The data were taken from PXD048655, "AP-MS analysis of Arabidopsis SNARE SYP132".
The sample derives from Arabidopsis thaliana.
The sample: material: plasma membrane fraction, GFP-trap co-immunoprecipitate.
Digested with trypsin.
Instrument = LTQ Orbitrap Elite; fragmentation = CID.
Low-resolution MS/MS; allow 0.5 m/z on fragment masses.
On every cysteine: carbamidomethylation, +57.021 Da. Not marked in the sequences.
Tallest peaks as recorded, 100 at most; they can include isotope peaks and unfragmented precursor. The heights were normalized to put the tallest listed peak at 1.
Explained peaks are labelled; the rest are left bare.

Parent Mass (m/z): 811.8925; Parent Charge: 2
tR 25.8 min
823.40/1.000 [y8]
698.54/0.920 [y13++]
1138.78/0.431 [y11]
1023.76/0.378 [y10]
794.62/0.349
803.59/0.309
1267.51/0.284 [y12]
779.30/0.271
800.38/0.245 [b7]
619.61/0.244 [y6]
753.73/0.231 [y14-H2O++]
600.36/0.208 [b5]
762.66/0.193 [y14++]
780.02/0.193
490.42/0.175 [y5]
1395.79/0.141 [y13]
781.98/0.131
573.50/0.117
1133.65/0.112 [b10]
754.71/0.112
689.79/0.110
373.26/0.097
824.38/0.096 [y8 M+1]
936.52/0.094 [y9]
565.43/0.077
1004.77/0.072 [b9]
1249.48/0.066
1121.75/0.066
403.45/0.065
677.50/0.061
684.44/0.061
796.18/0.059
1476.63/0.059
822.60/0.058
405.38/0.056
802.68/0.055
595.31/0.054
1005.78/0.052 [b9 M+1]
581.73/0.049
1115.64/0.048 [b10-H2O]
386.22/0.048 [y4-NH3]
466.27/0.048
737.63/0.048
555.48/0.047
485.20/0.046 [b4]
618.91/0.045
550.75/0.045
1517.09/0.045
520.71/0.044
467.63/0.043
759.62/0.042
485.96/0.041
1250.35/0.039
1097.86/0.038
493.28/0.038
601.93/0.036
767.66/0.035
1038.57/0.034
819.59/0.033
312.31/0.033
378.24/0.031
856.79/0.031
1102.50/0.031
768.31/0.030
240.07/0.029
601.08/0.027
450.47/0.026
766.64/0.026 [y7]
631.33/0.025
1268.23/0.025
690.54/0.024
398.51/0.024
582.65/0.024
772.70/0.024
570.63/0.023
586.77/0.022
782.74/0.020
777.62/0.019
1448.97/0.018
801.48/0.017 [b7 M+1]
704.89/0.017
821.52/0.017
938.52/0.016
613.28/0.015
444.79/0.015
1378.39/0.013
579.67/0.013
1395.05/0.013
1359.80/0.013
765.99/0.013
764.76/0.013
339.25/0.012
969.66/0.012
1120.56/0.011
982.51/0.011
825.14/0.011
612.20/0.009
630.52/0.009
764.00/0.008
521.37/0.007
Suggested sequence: VQKEDSIGFESGGNR
Probability correct: 99%
Modified residues: none | Calculated mass: 1621.7696 Da | Backbone bonds with an ion: 10 of 14 | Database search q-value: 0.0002 | Stretches of unproven order: S11-R15